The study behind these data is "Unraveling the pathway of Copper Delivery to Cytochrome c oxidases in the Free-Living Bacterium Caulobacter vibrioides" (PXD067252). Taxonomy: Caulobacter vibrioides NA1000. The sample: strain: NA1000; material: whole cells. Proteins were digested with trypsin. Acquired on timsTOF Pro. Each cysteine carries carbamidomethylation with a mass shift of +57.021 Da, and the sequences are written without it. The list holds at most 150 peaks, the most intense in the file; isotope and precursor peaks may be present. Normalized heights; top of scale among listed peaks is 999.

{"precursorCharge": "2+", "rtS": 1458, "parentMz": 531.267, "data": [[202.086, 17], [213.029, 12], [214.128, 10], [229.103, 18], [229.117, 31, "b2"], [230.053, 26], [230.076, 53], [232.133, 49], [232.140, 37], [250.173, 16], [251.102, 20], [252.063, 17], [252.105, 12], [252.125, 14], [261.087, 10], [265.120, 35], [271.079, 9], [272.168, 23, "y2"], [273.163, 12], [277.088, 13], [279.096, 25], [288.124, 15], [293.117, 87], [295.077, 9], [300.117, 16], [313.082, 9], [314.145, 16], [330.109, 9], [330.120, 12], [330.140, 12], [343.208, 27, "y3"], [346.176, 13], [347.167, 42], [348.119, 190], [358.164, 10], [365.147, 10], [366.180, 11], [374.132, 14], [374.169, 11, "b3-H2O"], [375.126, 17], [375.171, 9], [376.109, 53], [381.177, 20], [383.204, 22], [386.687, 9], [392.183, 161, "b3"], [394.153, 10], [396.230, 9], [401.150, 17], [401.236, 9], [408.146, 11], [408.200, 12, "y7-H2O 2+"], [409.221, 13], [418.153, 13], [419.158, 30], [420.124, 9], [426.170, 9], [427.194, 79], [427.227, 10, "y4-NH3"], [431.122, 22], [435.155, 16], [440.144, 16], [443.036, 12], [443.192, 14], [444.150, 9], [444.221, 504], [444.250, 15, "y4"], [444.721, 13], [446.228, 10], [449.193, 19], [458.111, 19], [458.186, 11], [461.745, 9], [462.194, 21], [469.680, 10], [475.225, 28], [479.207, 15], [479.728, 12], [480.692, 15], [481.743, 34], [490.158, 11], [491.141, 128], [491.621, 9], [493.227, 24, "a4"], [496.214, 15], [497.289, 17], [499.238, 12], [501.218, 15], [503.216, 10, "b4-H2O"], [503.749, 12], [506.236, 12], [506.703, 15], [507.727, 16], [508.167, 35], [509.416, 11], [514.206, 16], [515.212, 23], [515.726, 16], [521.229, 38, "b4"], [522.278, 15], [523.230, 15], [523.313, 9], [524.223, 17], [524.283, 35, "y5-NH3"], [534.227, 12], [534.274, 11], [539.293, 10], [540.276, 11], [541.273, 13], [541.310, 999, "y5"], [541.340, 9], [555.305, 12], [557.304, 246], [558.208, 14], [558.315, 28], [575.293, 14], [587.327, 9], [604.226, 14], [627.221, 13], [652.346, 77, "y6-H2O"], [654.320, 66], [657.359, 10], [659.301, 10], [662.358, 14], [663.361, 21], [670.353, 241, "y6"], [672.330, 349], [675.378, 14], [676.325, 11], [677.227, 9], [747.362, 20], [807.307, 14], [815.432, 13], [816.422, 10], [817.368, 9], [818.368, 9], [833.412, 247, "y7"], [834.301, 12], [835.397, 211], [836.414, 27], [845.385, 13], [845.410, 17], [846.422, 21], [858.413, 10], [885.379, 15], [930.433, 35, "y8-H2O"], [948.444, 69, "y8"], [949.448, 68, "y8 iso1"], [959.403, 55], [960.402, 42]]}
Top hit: LDYEPTAPR, 99%
Elemental formula: C47H72N12O16
Monoisotopic mass: 1060.5189 Da
Intensity explained: 36%
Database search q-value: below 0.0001
From protein: Cation/multidrug efflux pump, AcrB family (acrB3, A0A0H3C7I8)
Position in protein: 705-713
Taxon: Caulobacter vibrioides
Order not fixed by the main ion series: P8-R9